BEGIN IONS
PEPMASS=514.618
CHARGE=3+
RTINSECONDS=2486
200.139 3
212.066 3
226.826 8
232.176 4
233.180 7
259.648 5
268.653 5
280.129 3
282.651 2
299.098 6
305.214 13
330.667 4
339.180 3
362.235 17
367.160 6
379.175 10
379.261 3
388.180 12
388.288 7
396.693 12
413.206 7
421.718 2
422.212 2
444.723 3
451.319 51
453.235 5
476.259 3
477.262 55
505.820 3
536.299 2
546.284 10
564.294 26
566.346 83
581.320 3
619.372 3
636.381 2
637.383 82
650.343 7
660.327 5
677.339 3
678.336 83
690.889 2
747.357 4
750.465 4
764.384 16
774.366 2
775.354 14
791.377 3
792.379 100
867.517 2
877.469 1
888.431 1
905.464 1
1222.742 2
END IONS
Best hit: [TMTpro]-GDSNNLADK[TMTpro]
Reliability: 0.99
PTMs: a TMTpro tag on the N-terminus and a TMTpro tag on K9; Calculated mass: 1540.8342 Da; Matched intensity: 79%; Cleavages seen: 8 of 8; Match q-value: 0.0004; Measured neutral mass: 1540.832 Da; Order not fixed by the main ion series: none
Fragment ions:
mz,ion
305.214,cleaved tag
362.235,b1
451.319,y1
477.262,b2
536.299,a3
546.284,b3-H2O
564.294,b3
566.346,y2
619.372,y3-H2O
637.383,y3
650.343,a4
660.327,b4-H2O
678.336,b4
750.465,y4
764.384,a5
774.366,b5-H2O
775.354,b5-NH3
792.379,b5
877.469,a6
888.431,b6-NH3
905.464,b6

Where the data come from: Proteins were digested with trypsin. Source instrument: Orbitrap Fusion Lumos.